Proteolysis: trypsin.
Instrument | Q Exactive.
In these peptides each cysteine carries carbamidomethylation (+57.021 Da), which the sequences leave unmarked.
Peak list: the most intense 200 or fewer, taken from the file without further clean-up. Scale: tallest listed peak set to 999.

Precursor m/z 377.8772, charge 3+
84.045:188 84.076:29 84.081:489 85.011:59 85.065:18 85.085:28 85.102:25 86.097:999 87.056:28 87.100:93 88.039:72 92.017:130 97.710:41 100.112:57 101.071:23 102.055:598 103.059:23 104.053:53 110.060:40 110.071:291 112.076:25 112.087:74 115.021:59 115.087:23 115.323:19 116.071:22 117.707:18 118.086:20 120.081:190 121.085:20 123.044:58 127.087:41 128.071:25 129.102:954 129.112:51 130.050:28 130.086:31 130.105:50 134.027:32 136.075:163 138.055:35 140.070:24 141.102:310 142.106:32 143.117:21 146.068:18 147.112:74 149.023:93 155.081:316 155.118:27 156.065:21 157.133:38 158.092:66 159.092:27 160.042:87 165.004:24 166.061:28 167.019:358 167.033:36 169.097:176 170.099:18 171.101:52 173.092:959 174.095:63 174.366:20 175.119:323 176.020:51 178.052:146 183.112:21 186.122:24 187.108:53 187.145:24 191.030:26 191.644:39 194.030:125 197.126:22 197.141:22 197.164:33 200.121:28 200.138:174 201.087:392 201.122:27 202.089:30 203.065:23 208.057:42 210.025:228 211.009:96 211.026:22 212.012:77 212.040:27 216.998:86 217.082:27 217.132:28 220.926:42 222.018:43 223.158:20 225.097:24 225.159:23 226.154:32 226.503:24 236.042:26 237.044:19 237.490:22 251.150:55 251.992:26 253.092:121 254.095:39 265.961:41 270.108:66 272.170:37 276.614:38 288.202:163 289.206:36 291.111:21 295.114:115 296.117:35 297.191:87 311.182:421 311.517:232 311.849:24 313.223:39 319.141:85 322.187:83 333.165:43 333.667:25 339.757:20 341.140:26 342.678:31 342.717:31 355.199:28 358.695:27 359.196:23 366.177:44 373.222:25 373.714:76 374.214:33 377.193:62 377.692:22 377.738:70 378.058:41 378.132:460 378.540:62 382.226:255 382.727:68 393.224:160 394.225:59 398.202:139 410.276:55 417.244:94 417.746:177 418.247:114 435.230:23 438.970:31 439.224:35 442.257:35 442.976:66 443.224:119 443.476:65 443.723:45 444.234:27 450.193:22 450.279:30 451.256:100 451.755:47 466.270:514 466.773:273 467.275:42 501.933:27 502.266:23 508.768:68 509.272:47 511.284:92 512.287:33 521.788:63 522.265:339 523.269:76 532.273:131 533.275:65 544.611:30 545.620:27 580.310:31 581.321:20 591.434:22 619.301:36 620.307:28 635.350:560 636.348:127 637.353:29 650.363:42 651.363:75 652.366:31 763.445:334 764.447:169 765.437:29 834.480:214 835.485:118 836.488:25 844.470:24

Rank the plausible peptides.
1) AEPAKIEAFR (confidence 0.99)

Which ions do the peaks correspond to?
84.045 (imm E-H2O), 84.081 (imm K-NH3), 85.085 (imm K-NH3 isotope), 86.097 (imm L/I), 87.100 (imm L/I isotope), 102.055 (imm E), 103.059 (imm E isotope), 112.087 (imm R-NH3), 120.081 (imm F), 121.085 (imm F isotope), 129.112 (imm R), 158.092 (y1-NH3), 173.092 (a2), 174.095 (a2 isotope), 175.119 (y1), 201.087 (b2), 202.089 (b2 isotope), 297.191 (internal PAK), 311.182 (y8³⁺), 311.517 (y8³⁺ isotope), 311.849 (y8³⁺ 2nd isotope), 313.223 (internal AKI), 322.187 (y2), 373.222 (y6-H2O²⁺), 373.714 (y6-NH3²⁺), 374.214 (y6-NH3²⁺ isotope), 382.226 (y6²⁺), 382.727 (y6²⁺ isotope), 393.224 (y3), 394.225 (y3 isotope), 410.276 (internal PAKI), 417.746 (y7²⁺), 418.247 (y7²⁺ isotope), 466.270 (y8²⁺), 466.773 (y8²⁺ isotope), 467.275 (y8²⁺ 2nd isotope), 521.788 (y9-H2O²⁺), 522.265 (y4), 523.269 (y4 isotope), 635.350 (y5), 636.348 (y5 isotope), 637.353 (y5 2nd isotope), 763.445 (y6), 764.447 (y6 isotope), 834.480 (y7), 835.485 (y7 isotope), 836.488 (y7 2nd isotope)